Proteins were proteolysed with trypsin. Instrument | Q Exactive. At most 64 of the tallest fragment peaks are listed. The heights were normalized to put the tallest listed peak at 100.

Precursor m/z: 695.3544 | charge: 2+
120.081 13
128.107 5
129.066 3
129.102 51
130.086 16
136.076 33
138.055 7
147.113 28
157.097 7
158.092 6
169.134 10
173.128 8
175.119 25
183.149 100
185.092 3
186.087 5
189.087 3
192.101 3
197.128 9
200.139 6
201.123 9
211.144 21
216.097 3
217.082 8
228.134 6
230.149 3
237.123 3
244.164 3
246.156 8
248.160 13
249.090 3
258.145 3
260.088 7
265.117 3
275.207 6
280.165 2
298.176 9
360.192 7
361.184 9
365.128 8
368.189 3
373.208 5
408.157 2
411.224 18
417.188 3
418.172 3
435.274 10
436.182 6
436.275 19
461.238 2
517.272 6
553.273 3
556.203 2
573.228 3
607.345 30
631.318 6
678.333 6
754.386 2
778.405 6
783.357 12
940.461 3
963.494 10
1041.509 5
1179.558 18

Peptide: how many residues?
Number of residues: 13.

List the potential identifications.
1) PISEGQGNPVYTK [0.99]

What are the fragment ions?
129.102 y1-H2O+, 130.086 y1-NH3+, 136.076 imm. Y, 147.113 y1+, 158.092 GQ-CO internal, 169.134 PV-CO internal, 173.128 IS-CO internal, 183.149 a2+, 186.087 GQ internal, 189.087 SE-CO internal, 197.128 PV internal, 201.123 IS internal, 211.144 b2+, 217.082 SE internal, 230.149 y2-H2O+, 237.123 YT-CO internal, 248.160 y2+, 265.117 YT internal, 280.165 b3-H2O+, 298.176 b3+, 360.192 PVY internal, 368.189 GNPV internal, 411.224 y3+, 461.238 PVYT internal, 607.345 y5+, 778.405 y7+, 783.357 b8+, 963.494 y9+, 1179.558 y11+

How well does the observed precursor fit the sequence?
The deviation from the calculated m/z of 695.3541 is +0.5 ppm.

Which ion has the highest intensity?
At m/z 183.149 the ion is a2+, which denotes the first 2 residues (PI), charge 1+, minus CO.